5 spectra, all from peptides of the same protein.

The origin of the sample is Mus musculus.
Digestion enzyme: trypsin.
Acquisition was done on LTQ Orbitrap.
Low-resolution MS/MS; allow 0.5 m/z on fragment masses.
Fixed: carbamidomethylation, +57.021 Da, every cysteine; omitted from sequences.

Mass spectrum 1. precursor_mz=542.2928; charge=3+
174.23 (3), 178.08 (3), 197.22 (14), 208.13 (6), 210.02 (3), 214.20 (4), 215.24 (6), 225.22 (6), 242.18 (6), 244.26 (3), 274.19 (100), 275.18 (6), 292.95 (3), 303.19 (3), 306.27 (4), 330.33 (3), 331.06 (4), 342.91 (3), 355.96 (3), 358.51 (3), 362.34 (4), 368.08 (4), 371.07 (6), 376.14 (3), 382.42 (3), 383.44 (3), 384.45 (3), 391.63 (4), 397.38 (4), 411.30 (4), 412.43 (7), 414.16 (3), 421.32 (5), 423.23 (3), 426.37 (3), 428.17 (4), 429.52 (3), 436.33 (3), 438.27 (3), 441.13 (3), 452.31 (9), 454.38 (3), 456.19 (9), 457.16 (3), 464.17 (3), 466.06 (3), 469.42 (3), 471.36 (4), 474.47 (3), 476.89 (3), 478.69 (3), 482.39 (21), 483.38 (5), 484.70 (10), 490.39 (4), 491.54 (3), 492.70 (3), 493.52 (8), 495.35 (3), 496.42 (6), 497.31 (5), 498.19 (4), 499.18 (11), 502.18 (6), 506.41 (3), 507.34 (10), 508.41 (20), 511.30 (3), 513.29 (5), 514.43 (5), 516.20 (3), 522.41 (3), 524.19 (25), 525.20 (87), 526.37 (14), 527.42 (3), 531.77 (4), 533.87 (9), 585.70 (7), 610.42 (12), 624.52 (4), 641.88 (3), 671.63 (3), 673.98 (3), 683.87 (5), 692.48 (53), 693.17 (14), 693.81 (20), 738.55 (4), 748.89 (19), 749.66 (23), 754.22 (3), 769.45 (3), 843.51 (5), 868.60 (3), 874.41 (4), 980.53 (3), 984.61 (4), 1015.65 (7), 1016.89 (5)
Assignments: 482.39 = y4, 610.42 = y5, 984.61 = y9, 692.48 = y13++, 748.89 = y14++, 1015.65 = b10, 508.41 = b10++, 484.70 = b14+++ or y9-NH3++, 483.38 = y4 13C
Peptide candidates:
  KITIGQGSTEKGYSR | confident

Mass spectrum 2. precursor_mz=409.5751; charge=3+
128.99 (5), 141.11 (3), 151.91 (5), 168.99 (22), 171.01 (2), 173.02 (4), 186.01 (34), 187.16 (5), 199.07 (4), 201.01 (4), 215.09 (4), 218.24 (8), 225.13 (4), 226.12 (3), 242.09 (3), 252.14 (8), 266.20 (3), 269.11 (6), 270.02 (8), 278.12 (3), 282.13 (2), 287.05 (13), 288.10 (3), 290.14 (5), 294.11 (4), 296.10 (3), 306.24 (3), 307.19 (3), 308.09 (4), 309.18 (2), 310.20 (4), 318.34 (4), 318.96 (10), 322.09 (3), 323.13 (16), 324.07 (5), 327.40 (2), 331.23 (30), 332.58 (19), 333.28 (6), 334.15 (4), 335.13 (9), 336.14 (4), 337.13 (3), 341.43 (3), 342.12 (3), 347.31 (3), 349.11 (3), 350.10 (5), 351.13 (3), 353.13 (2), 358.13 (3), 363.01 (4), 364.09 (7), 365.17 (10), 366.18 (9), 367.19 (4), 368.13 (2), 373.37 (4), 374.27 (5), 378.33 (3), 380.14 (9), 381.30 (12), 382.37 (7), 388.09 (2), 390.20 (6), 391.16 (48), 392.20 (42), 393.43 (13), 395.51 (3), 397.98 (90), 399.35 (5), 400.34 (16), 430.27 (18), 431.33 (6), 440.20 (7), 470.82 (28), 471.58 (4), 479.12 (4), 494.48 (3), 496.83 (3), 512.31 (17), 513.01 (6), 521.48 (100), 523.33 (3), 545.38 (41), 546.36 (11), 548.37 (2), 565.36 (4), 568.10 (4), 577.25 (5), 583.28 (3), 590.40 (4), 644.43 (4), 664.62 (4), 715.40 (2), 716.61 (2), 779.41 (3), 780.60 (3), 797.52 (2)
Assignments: 218.24 = y2, 331.23 = y3, 430.27 = y4, 545.38 = y5, 644.43 = y6, 323.13 = y6++, 715.40 = y7, 470.82 = y9++, 521.48 = y10++, 186.01 = b2, 287.05 = b3, 512.31 = b5, 583.28 = b6, 168.99 = b2-NH3, 431.33 = y4 13C, 546.36 = y5 13C
Peptide candidates:
  GQTPKAVDVLAK | confident

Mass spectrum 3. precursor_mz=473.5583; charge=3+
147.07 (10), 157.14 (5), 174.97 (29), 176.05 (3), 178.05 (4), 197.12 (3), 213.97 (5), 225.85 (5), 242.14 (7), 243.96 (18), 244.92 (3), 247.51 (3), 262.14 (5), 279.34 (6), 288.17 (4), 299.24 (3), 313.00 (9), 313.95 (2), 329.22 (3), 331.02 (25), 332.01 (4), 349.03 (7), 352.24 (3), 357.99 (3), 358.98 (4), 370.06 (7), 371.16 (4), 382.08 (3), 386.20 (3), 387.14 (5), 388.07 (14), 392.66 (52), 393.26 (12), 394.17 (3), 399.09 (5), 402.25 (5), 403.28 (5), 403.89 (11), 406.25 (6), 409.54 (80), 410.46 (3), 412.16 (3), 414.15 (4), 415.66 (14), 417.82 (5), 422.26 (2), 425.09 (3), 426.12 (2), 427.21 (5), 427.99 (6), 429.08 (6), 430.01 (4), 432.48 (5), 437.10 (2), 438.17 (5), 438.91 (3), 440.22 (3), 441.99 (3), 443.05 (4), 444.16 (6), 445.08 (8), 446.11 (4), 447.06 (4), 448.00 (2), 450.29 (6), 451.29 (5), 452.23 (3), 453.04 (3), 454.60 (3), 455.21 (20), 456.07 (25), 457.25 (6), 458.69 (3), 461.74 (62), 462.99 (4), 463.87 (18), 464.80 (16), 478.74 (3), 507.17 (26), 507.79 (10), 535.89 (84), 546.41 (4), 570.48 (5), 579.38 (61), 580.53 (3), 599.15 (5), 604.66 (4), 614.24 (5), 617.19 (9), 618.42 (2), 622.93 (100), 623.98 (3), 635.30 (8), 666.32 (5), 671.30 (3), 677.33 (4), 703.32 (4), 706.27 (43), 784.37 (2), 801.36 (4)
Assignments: 784.37 = y7, 392.66 = y7++, 535.89 = y11++, 579.38 = y12++, 415.66 = y13+++, 349.03 = b4, 462.99 = b6, 243.96 = b3-H2O, 331.02 = b4-H2O, 617.19 = b8-H2O, 147.07 = a2, 174.97 = y1 or b2, 388.07 = y3 or b5-H2O, 507.17 = y10++ or b12-H2O++, 622.93 = y13++ or b14++
Peptide candidates:
  SSSSGGGDPEGLRGR | confident

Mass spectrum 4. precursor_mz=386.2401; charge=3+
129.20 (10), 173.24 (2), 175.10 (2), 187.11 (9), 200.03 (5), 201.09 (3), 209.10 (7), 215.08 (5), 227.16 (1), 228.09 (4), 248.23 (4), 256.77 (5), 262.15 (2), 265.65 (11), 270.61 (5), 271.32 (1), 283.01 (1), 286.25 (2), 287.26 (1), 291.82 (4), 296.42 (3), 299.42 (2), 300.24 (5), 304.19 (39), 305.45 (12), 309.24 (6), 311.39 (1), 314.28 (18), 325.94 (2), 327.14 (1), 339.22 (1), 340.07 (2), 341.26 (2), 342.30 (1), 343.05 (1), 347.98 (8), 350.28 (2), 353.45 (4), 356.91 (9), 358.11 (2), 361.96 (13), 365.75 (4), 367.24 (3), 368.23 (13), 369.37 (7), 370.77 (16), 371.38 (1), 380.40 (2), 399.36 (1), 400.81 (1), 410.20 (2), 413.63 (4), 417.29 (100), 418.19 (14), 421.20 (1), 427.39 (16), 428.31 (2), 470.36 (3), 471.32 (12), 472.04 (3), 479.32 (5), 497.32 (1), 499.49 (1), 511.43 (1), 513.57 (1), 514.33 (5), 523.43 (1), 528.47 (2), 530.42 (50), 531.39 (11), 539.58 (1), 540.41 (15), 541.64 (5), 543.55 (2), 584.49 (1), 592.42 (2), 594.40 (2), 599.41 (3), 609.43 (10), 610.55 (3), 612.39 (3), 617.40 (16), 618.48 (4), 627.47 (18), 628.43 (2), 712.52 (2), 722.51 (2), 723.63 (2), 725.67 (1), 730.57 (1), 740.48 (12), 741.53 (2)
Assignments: 175.10 = y1, 304.19 = y2, 417.29 = y3, 530.42 = y4, 265.65 = y4++, 617.40 = y5, 309.24 = y5++, 365.75 = y6++, 479.32 = y8++, 540.41 = b5, 627.47 = b6, 314.28 = b6++, 740.48 = b7, 370.77 = b7++, 609.43 = b6-H2O, 305.45 = b6-H2O++, 722.51 = b7-H2O, 361.96 = b7-H2O++, 427.39 = b4 or b8++, 418.19 = y3 13C, 531.39 = y4 13C, 610.55 = b6-H2O 13C, 618.48 = y5 13C, 628.43 = b6 13C, 741.53 = b7 13C
Peptide candidates:
  AKVQLSLLER | confident

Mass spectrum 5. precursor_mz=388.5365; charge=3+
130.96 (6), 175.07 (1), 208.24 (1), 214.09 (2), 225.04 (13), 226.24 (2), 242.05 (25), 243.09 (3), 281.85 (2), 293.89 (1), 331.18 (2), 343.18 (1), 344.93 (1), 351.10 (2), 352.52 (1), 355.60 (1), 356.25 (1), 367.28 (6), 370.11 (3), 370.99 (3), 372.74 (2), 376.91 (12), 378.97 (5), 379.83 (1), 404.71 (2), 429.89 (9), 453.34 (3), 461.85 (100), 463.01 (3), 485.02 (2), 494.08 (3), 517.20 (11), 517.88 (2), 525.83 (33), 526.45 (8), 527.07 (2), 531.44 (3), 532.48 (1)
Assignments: 281.85 = y5++, 404.71 = y7++, 461.85 = y8++, 525.83 = y9++, 242.05 = b2, 225.04 = b2-NH3, 517.20 = y9-NH3++ or y9-H2O++
Peptide candidates:
  IQNM(ox)VSSGRR | confident

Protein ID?
Monofunctional C1-tetrahydrofolate synthase, mitochondrial (Mthfd1l, Q3V3R1).

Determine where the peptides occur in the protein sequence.
SSSSGGGDPEGLRGR (35-49), IQNMVSSGRR (326-335), GQTPKAVDVLAK (367-378), AKVQLSLLER (395-404), KITIGQGSTEKGYSR (585-599).

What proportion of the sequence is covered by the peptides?
They cover 6% of the protein, 62 of its 977 residues.